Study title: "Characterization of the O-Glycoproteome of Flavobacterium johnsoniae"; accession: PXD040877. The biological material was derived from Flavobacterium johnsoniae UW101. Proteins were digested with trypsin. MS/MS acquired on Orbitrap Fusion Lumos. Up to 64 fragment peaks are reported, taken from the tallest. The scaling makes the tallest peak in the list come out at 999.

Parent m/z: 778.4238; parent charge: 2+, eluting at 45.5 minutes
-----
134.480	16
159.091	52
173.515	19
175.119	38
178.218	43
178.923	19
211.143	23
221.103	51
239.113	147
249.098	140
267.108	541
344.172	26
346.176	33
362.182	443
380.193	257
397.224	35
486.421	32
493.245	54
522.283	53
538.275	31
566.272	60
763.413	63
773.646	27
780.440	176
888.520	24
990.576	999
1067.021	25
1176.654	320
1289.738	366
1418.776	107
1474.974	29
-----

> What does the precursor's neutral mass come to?
It is 1554.833 Da, since (m/z − 1.00728) × 2 gives that value.

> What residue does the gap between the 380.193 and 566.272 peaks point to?
The difference is 186.079, which corresponds to tryptophan (W), residue mass 186.079.

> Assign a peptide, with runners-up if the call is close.
HELWPIPTFFIR [very high]

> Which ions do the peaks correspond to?
175.119 is y1, 780.440 is y6, 990.576 is y8, 1176.654 is y9, 1289.738 is y10, 1418.776 is y11, 267.108 is b2, 380.193 is b3, 566.272 is b4, 763.413 is y6-NH3, 249.098 is b2-H2O, 362.182 is b3-H2O, 239.113 is a2, 538.275 is a4, 211.143 is int(PI), 346.176 is int(PTF), 397.224 is int(LWP), 493.245 is int(PTFF), 159.091 is immonium W

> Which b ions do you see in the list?
b2, b3 and b4.

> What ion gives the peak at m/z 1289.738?
The peak at m/z 1289.738 is the ion y10, which here means the last 10 residues (LWPIPTFFIR), charge 1+.

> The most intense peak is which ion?
The ion y8 gives the peak at m/z 990.576; it corresponds to the last 8 residues (PIPTFFIR), charge 1+.

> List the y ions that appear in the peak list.
y1, y6, y8, y9, y10 and y11.